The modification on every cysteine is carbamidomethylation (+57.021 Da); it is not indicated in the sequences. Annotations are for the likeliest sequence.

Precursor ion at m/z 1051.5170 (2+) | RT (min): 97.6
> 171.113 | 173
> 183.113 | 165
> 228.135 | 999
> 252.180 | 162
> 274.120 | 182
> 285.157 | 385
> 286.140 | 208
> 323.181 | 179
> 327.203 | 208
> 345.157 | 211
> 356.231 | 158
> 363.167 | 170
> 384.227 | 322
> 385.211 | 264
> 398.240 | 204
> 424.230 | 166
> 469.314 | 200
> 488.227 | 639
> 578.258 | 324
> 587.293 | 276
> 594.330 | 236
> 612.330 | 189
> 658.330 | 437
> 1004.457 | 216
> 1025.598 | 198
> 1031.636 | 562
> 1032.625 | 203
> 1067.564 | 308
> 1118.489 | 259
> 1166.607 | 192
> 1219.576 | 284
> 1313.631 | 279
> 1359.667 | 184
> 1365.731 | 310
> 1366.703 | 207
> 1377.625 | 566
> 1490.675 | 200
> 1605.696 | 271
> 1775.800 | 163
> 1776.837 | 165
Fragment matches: 488.227 y4 | 587.293 y5 | 658.330 y6 | 1004.457 y9 | 1118.489 y10 | 1219.576 y11 | 1377.625 y13 | 228.135 b3 | 327.203 b4 | 384.227 b5 | 612.330 b7 | 323.181 y3-18 | 424.230 y4-64 | 1313.631 y13-64 | 594.330 b7-18 | 356.231 a5 | 171.113 internal AV | 286.140 internal GID | 385.211 internal VGID
First choice: GAVVGIDLGTTNSCVAVM(+15.99)EGK(+8.01)
Confidence: 90%
Next best: none in contention
Formula: C80[13C]6H148N22[15N]2O32S2
Theoretical neutral mass: 2101.0275 Da
Error: -3.8 ppm
Species: Homo sapiens
Neutral mass: 2101.019 Da
Order not fixed by the main ion series: G1-V3, I6-D7, G9-T10, S13-V15, M18-K21

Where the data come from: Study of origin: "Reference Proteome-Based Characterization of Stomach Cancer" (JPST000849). The sample is from Homo sapiens. Quantitative proteomic characterization of stomach (gastric) cancer cell lines using a SILAC-labelled reference proteome as an internal standard. Several gastric cancer cell lines (SNU-1, SNU-5, SNU-16, MKN-45, MKN-74) were analysed with replicates and peptide fractionation. Sample conditions: strain: SNU-5; material: cells; health: stomach cancer; fraction: fraction 7. The enzyme used for digestion was trypsin. Mass spectrometer Q Exactive, fragmentation HCD.